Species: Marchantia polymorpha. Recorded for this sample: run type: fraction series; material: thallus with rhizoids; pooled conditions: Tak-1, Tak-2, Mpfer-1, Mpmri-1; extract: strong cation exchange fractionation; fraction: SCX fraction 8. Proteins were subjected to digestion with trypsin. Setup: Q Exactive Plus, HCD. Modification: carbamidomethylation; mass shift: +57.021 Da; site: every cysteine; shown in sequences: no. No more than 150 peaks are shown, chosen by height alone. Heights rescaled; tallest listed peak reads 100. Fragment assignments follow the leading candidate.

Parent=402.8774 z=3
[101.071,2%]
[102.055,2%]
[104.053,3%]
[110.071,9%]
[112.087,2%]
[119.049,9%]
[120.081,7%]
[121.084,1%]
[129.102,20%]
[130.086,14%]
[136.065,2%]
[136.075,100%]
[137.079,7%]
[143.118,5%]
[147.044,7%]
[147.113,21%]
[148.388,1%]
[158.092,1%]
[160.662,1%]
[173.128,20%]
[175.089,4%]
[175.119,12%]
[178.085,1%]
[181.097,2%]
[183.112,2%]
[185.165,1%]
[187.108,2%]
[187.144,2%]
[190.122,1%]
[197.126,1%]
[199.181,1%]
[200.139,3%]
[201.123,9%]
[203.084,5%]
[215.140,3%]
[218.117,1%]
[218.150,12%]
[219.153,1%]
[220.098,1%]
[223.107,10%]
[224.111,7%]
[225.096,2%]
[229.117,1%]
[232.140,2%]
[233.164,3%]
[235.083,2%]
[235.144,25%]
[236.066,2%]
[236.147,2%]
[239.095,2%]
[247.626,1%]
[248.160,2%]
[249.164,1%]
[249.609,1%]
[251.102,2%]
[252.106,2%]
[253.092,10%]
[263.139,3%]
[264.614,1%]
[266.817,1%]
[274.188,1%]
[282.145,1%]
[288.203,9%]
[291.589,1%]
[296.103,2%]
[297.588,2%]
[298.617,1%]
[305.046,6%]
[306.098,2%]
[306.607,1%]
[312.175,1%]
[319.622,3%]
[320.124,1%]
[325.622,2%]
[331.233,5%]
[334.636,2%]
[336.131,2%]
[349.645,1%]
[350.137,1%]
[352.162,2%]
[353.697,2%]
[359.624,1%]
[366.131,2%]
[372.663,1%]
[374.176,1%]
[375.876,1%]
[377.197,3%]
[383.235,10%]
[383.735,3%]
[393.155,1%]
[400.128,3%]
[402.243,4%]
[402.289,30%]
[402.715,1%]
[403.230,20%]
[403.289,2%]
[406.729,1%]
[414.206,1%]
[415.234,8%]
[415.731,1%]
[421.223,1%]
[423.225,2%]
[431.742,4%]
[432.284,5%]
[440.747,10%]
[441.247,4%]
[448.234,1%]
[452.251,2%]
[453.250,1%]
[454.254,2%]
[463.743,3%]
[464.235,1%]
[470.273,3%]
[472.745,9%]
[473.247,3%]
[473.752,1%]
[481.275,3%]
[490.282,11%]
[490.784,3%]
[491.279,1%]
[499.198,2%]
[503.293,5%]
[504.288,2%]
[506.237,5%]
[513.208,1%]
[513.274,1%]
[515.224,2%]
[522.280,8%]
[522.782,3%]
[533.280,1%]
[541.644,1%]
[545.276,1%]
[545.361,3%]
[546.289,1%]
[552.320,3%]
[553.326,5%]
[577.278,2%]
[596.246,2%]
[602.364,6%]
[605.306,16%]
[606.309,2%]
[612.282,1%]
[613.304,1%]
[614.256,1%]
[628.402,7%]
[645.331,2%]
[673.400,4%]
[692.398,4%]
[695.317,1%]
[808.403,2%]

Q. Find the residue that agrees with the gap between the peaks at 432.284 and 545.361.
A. The gap comes to 113.077. The residue that fits is leucine or isoleucine (L/I), residue mass 113.084.

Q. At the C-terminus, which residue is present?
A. Lysine [K].

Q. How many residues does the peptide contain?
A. It has 10 residues.

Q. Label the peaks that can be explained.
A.
y1+	147.113
y2+	218.150
y3+	331.233
y4+	432.284
y5+	545.361
y6+	692.398
y7++	415.234
y8++	472.745
y9++	522.280
b2+	263.139
b4+	515.224
y1-H2O+	129.102
y1-NH3+	130.086
y2-H2O+	200.139
y2-NH3+	201.123
y6-CH4SO+	628.402
y7-CH4SO++	383.235
y8-CH4SO++	440.747
y8-H2O++	463.743
y8-NH3++	464.235
y9-CH4SO++	490.282
y9-H2O++	513.274
a2+	235.144
internal IT-CO	187.144
internal IT-H2O	197.126
internal IT	215.140
internal DH-CO	225.096
internal DH	253.092
internal VDH	352.162
internal DHM[+15.9949]	400.128
internal VDHM[+15.9949]	499.198
internal DHM[+15.9949]I	513.208
imm. M	104.053
imm. H	110.071
imm. Y	136.075
imm. Y M+1	137.079
y2+ M+1	219.153
a2+ M+1	236.147
y7-CH4SO++ M+1	383.735
y7++ M+1	415.731
y8-CH4SO++ M+1	441.247
y8++ M+1	473.247
y8++ M+2	473.752
y9-CH4SO++ M+1	490.784
y9++ M+1	522.782

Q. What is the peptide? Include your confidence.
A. YVDHM[+15.9949]ITLAK
Conf.: 0.99

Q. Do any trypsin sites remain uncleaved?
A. Missed sites: 0.

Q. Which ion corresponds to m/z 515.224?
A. Peak at m/z 515.224, assigned b4+: the first 4 residues (YVDH), charge 1+.

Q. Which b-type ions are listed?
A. b2 and b4.

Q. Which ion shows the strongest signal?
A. m/z 136.075 represents imm. Y, namely the immonium ion of tyrosine.